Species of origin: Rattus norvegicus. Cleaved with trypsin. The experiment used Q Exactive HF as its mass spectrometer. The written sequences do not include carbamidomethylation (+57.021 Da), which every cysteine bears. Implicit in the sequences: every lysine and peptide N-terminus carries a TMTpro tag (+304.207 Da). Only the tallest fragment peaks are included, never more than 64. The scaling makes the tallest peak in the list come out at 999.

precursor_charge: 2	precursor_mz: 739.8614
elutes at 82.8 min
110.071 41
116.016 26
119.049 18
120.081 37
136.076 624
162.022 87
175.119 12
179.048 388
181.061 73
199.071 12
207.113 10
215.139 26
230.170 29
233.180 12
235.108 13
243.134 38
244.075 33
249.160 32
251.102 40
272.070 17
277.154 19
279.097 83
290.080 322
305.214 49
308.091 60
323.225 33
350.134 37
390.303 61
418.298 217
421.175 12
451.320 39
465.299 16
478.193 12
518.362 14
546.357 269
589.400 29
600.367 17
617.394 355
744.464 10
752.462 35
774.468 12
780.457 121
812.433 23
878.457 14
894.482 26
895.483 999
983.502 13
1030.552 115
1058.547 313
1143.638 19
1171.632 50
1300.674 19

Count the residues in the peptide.
9 amino acid residues.

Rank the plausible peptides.
IQAYDYLEC
Probability correct: 0.99

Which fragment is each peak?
{"136.076": "immonium Y", "179.048": "y1", "207.113": "internal-AY-28", "215.139": "internal-LE-28", "235.108": "internal-AY", "243.134": "internal-LE", "249.160": "internal-YL-28", "251.102": "internal-YD-28", "277.154": "internal-YL", "279.097": "internal-YD", "290.080": "y2-18", "305.214": "intact tag", "308.091": "y2", "350.134": "internal-AYD", "390.303": "a1", "418.298": "b1", "421.175": "y3", "478.193": "internal-QAYD", "518.362": "a2", "546.357": "b2", "589.400": "a3", "600.367": "b3-17", "617.394": "b3", "752.462": "a4", "780.457": "b4", "878.457": "b5-17", "895.483": "b5", "1030.552": "a6", "1058.547": "b6", "1143.638": "a7", "1171.632": "b7", "1300.674": "b8"}

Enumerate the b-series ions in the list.
b1, b2, b3, b4, b5, b6, b7 and b8.

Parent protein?
Rho-related GTP-binding protein RhoB (Rhob, P62747), residues 151 to 159.

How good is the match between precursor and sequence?
Error in ppm: -0.1 (calculated m/z 739.8615).